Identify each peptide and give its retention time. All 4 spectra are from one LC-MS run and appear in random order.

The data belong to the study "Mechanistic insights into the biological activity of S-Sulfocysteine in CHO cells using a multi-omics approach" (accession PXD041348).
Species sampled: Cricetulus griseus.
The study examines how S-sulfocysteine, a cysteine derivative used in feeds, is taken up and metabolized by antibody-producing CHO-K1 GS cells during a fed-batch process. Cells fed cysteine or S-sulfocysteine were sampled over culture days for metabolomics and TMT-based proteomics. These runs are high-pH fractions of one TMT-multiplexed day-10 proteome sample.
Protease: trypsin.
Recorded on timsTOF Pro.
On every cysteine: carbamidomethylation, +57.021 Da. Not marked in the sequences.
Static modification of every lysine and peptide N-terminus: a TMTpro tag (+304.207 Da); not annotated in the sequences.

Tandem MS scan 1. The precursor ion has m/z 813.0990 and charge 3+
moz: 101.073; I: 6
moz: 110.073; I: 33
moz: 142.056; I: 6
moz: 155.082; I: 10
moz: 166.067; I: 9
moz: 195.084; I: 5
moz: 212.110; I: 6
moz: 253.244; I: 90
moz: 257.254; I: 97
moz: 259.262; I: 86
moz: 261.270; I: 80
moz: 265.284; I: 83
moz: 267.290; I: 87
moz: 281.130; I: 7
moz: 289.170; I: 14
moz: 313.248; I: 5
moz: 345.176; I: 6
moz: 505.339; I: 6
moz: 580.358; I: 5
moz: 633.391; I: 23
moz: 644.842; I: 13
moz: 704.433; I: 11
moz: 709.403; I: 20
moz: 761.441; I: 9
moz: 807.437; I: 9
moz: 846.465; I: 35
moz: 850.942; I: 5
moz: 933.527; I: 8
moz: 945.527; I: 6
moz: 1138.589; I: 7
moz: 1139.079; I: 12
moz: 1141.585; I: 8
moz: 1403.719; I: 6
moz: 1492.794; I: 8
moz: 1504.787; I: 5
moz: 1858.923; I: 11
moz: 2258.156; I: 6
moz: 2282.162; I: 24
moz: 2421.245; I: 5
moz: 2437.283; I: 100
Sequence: SLQAGTATDSQQVHEEK
Probability: 0.99
Explained peaks: 110.073 imm H, 505.339 b2, 580.358 y2, 633.391 b3, 644.842 y8²⁺, 704.433 b4, 709.403 y3, 761.441 b5, 807.437 precursor-NH3³⁺, 846.465 y4, 933.527 b7, 945.527 y5, 1403.719 y9, 2437.283 precursor
Recorded at 64.5 min

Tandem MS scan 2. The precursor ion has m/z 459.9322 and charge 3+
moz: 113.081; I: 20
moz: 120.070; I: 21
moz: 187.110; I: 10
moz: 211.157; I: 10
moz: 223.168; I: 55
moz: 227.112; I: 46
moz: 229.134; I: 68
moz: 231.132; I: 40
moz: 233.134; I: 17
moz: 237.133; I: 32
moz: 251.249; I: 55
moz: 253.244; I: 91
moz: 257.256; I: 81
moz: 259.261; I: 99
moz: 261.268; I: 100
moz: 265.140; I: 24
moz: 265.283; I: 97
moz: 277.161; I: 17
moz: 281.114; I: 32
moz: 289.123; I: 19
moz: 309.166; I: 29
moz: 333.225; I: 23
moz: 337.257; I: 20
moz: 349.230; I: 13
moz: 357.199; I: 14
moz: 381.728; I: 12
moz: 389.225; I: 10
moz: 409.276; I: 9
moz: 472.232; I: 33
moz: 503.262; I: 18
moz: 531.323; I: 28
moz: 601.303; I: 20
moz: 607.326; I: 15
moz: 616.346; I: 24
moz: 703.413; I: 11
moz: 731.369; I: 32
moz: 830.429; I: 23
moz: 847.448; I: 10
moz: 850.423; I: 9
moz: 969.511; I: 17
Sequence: SRVDIEQAR
Probability: 0.99
Explained peaks: 229.134 y2-NH3, 381.728 b4²⁺, 503.262 y4, 531.323 b2-NH3, 616.346 y5, 731.369 y6, 969.511 y8-NH3
Recorded at 43.0 min

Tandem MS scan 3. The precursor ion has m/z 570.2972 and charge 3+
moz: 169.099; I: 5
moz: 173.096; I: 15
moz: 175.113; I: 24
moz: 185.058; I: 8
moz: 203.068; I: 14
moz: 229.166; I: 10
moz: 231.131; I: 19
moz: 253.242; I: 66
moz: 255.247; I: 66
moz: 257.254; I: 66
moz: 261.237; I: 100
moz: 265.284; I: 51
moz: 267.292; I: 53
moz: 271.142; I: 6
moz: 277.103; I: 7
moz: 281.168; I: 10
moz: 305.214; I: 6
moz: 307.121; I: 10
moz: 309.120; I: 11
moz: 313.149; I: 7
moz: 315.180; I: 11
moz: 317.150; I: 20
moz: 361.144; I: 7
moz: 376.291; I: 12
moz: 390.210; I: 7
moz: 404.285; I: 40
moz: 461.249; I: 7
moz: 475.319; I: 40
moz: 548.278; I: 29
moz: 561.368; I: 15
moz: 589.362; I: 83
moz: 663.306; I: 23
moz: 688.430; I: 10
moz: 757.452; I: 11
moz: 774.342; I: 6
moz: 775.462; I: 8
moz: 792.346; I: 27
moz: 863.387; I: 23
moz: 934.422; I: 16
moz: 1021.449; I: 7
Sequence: VANVSAAEDSASQR
Probability: 0.99
Explained peaks: 203.068 int(DS), 305.214 tag ion, 376.291 a1, 390.210 y3, 404.285 b1, 461.249 y4, 475.319 b2, 548.278 y5, 561.368 a3, 589.362 b3, 663.306 y6, 688.430 b4, 757.452 b5-H2O, 774.342 y7-H2O, 775.462 b5, 792.346 y7, 863.387 y8, 934.422 y9, 1021.449 y10
Recorded at 64.0 min

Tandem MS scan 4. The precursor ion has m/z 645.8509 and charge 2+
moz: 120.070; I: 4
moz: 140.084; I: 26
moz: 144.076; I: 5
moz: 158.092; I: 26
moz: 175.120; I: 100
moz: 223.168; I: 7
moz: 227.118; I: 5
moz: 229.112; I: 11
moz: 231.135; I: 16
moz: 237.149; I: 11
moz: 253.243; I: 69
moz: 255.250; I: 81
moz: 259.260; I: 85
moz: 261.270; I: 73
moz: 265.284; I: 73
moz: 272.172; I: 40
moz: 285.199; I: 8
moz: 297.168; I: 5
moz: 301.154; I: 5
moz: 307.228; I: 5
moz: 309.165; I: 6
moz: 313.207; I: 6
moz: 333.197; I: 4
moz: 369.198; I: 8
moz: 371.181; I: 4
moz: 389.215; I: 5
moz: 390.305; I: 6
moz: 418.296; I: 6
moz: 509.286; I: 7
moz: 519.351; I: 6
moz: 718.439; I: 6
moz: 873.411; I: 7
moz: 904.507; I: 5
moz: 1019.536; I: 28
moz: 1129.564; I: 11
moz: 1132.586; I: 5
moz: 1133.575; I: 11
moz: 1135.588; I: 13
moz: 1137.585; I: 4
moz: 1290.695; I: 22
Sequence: ITQAGEDPR
Probability: 0.99
Explained peaks: 158.092 y1-NH3, 175.120 y1, 272.172 y2, 301.154 int(TQA), 390.305 a1, 418.296 b1, 519.351 b2, 718.439 b4, 873.411 y8, 904.507 b6, 1019.536 b7, 1290.695 precursor
Recorded at 51.9 min